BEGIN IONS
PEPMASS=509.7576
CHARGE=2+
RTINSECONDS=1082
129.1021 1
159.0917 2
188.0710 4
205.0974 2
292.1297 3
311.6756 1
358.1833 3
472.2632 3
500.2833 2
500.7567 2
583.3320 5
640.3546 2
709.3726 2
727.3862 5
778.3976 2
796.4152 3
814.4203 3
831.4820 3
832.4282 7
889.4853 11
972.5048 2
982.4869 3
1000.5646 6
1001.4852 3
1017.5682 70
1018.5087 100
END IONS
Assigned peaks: 205.10 y1 | 292.13 y2 | 358.18 b3 | 583.33 b5 | 640.35 b6 | 727.39 b7 | 814.42 b8 | 311.68 b6-H2O 2+ | 709.37 b7-H2O | 796.42 b8-H2O | 500.76 precursor-H2O 2+ | 1018.51 precursor | 159.09 immonium W
Ranked matches: {"RSNPKGSSW": "probable, 90%"}
Modified residues: none; Chemical formula: C43H67N15O14; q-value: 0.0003; Protein: Tectonin beta-propeller repeat-containing protein 1 (TECPR1, Q7Z6L1); Measured neutral mass: 1017.501 Da

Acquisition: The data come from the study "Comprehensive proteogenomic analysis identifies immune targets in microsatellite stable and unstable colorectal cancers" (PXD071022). Sample organism: Homo sapiens. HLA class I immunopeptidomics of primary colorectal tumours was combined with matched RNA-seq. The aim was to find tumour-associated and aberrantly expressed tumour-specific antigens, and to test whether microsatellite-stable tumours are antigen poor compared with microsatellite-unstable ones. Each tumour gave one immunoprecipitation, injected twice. Sample conditions: material: primary tumor tissue (colon); clinical group: colorectal adenocarcinoma; extract: HLA class I peptides (W6/32 immunoprecipitation). No enzymatic digestion preceded the measurement of these peptides. Data were collected on Orbitrap Ascend.